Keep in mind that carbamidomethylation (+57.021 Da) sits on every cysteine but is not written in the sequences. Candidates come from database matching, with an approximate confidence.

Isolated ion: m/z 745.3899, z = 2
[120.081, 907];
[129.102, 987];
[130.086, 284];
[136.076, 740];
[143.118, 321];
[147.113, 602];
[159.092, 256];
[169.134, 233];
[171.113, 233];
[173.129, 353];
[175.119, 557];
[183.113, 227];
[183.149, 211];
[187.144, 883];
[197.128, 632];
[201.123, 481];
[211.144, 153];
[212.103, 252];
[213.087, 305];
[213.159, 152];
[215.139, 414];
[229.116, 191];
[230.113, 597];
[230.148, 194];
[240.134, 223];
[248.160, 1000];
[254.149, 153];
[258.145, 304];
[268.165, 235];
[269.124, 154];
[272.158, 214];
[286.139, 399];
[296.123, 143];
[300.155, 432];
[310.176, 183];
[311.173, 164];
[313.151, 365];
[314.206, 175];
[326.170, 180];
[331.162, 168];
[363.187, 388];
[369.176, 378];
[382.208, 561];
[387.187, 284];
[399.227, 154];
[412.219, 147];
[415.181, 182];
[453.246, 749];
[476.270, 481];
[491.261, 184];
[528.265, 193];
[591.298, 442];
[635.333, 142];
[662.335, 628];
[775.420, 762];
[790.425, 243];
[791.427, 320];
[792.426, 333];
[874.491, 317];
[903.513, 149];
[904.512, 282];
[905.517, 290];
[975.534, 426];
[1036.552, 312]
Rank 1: DGITQTVLADLDTK [confident]
Monoisotopic mass: 1488.7672 Da | Share of listed intensity explained: 42% | Cleavages seen: 11 of 13 | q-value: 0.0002 | Species: Treponema denticola
Interpreted peaks: 129.102 -> y1-H2O; 130.086 -> y1-NH3; 147.113 -> y1; 230.148 -> y2-H2O; 248.160 -> y2; 254.149 -> internal GIT-H2O; 258.145 -> a3; 272.158 -> internal GIT; 286.139 -> b3; 300.155 -> internal LAD; 313.151 -> internal TQT-H2O; 314.206 -> internal TVL; 331.162 -> internal TQT; 363.187 -> y3; 369.176 -> b4-H2O; 387.187 -> b4; 399.227 -> internal VLAD; 415.181 -> internal ADLD; 476.270 -> y4; 591.298 -> y5; 662.335 -> y6; 775.420 -> y7; 874.491 -> y8; 975.534 -> y9

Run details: Sample organism: Treponema denticola ATCC 35405. Conditions of this sample: strain: ATCC 35405. Cleavage enzyme: trypsin. Data were collected on Q Exactive.